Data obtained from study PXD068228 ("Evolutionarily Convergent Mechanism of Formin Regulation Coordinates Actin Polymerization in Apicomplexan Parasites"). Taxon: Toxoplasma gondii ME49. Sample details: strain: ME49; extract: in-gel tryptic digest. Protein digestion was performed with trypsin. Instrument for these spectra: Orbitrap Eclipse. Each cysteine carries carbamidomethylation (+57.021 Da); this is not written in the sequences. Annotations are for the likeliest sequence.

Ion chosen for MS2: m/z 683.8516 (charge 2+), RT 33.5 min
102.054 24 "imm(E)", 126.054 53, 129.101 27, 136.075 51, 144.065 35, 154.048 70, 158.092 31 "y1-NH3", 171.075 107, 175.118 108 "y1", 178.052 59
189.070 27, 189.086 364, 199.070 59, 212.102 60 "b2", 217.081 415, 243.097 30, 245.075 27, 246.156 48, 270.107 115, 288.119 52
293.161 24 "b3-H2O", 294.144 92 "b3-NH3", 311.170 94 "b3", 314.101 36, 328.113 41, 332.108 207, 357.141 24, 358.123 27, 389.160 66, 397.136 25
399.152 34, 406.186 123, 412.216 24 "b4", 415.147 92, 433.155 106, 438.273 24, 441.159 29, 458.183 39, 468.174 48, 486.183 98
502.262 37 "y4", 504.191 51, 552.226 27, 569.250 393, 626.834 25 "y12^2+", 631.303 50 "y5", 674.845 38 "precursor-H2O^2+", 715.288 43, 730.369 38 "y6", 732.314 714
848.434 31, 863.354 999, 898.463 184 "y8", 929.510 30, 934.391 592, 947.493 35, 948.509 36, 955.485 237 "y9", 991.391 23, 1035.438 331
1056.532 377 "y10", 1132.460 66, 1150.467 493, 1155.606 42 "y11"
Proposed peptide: NPVTGPAVETPER
Conf.: 0.99
Modifications: none | Elemental formula: C58H95N17O21 | Monoisotopic mass: 1365.6888 Da | Precursor error: -0.1 ppm | Intensity explained: 19% | Backbone bonds with an ion: 9 of 12 | Protein: Uncharacterized protein (TGME49_270220, S8EYA3) | Protein's organism: Toxoplasma gondii | Precursor neutral mass: 1365.689 Da